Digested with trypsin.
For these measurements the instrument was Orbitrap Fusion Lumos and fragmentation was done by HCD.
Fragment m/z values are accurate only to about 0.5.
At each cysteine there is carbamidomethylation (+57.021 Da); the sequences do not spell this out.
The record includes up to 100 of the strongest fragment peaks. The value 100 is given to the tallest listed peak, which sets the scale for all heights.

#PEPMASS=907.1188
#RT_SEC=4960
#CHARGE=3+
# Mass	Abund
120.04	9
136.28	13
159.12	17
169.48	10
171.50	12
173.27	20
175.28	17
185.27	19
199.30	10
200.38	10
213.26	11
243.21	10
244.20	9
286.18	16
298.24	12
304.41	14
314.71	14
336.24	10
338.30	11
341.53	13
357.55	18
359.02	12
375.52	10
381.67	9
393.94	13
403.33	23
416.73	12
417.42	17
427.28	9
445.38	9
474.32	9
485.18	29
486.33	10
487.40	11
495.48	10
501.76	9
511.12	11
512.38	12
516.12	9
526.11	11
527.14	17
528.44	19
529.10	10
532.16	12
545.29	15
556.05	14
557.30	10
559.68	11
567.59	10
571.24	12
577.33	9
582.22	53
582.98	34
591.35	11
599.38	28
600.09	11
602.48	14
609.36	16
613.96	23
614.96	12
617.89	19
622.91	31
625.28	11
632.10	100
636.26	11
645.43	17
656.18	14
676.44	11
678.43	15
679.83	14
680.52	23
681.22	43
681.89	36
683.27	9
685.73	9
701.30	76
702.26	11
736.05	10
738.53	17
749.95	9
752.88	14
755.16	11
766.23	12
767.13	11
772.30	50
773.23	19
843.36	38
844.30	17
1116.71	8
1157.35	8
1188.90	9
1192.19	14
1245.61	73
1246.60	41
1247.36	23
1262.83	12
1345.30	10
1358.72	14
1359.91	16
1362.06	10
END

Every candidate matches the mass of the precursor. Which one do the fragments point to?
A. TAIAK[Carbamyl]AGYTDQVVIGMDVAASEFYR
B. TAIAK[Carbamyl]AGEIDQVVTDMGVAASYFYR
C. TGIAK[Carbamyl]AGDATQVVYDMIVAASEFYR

A - TAIAK[Carbamyl]AGYTDQVVIGMDVAASEFYR.

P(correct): 90%
Matched peaks: [(120.04, "F immonium"), (136.28, "Y immonium"), (173.27, "b2"), (175.28, "y1"), (286.18, "b3"), (338.30, "y2"), (485.18, "y3"), (486.33, "y3 iso1"), (528.44, "b5"), (582.22, "b11²⁺"), (599.38, "b6"), (622.91, "b12-H2O²⁺"), (632.10, "b12²⁺"), (679.83, "y12²⁺"), (681.22, "b13²⁺"), (701.30, "y5"), (702.26, "y5 iso1"), (772.30, "y6"), (773.23, "y6 iso1"), (843.36, "y7"), (844.30, "y7 iso1"), (1245.61, "y11"), (1246.60, "y11 iso1"), (1358.72, "y12")]